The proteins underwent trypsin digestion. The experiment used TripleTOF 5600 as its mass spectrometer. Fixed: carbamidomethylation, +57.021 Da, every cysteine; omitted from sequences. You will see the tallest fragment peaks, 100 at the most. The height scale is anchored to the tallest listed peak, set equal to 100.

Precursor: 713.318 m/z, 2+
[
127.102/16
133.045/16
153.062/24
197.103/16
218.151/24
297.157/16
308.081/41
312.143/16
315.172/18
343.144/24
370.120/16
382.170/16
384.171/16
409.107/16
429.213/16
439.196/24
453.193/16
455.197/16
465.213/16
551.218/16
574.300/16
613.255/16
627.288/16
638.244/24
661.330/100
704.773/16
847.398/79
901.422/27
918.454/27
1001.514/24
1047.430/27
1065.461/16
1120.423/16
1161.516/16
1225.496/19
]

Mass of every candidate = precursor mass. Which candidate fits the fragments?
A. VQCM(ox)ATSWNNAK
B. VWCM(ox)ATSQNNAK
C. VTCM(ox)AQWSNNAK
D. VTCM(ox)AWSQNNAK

VTCM(ox)AWSQNNAK, labeled D.

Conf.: confident, 99%
Assignments:
218.151,y2
315.172,y3-NH3
343.144,b3-H2O
429.213,y4-NH3
574.300,y5
613.255,y10++
661.330,y6
847.398,y7
901.422,y8-NH3
918.454,y8
1065.461,y9
1161.516,y10-CH4SO
1225.496,y10